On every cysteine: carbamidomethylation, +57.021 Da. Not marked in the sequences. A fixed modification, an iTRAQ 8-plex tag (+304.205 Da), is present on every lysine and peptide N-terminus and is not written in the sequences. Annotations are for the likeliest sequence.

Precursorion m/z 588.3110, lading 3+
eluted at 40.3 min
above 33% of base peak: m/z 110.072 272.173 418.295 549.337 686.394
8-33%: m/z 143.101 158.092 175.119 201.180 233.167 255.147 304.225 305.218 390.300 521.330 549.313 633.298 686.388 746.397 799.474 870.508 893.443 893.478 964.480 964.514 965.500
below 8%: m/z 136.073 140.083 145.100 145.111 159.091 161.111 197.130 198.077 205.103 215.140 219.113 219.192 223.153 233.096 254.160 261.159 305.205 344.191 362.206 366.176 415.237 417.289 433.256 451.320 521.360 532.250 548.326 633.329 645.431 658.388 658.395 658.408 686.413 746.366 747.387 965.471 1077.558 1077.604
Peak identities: 175.12: y1+ +R, 272.17: y2+ +P, 532.25: y4+ +ME, 633.30: y5+ +T, 746.40: y6+ +I, 893.44: y7+ +F, 964.48: y8+ +A, 1077.56: y9+ +I, 418.30: b1+ +L, 549.34: b2+ +M, 686.39: b3+ +H, 799.47: b4+ +I, 870.51: b5+ +A, 158.09: y1-NH3+, 254.16: y2-H2O+, 255.15: y2-NH3+, 390.30: a1+, 521.33: a2+, 658.40: a3+, 219.11: int. AF, 233.10: int. TM, 261.16: int. FI, 362.21: int. FIT, 110.07: imm(H)
Peptide call: LMHIAFITMEPR, probability 0.99
Monoisotopic mass: 1761.9577 Da; Error: -26.3 ppm; Matched intensity: 69%; Bond coverage: 10 of 11

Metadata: Origin (species): Arachis hypogaea. Recorded for this sample: run type: fraction series; material: shell; extract: high-pH reversed-phase peptide fraction; itraq channels: mixed treatment conditions. Proteins were subjected to digestion with trypsin. Run on TripleTOF 5600.